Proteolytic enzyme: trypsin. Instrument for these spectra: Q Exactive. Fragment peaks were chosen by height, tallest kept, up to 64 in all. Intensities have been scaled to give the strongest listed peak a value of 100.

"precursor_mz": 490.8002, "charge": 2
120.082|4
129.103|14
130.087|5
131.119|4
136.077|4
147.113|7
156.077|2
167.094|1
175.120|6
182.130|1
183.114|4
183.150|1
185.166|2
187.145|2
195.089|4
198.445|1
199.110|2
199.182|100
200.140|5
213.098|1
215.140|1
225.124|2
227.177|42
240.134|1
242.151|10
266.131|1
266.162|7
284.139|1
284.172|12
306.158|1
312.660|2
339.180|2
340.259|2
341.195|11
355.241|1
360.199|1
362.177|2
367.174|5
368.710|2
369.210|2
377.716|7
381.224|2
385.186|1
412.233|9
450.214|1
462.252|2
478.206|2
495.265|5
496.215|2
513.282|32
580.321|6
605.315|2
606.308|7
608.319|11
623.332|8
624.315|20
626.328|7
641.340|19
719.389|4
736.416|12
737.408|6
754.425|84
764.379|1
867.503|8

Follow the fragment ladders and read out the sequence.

The precursor appears at m/z 490.8002 with charge 2+; its neutral mass is 979.586 Da.

y series (read from the C-terminus; start 19.018, water plus a proton):
y1 147.113: +128.095 = K
y2 284.172: +137.059 = H
y3 341.195: +57.023 = G
y4 412.233: +71.038 = A
y5 513.282: +101.049 = T
y6 641.340: +128.058 = Q
y7 754.425: +113.085 = L/I
y8 867.503: +113.078 = L/I
Gap between the last y ion and the whole peptide (MH+): 113.09 = L/I

b series, read from the N-terminus, starting from a proton (1.007):
b2 227.177: +226.170 = maybe L/I + L/I
b3 340.259: +113.082 = L/I

LILQTAGHK, calculated mass 979.581 Da, is the peptide that was matched. Telling L from I takes more than these masses.

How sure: almost certain, 99%
Peaks accounted for: 129.103 -> y1-H2O | 130.087 -> y1-NH3 | 147.113 -> y1 | 167.094 -> internal-GH-CO | 195.089 -> internal-GH | 199.182 -> a2 | 227.177 -> b2 | 242.151 -> internal-LQ | 266.162 -> y2-H2O | 284.172 -> y2 | 312.660 -> y6-NH3++ | 340.259 -> b3 | 341.195 -> y3 | 367.174 -> internal-TAGH | 368.710 -> y7-H2O++ | 377.716 -> y7++ | 412.233 -> y4 | 495.265 -> y5-H2O | 513.282 -> y5 | 623.332 -> y6-H2O | 624.315 -> y6-NH3 | 641.340 -> y6 | 736.416 -> y7-H2O | 754.425 -> y7 | 867.503 -> y8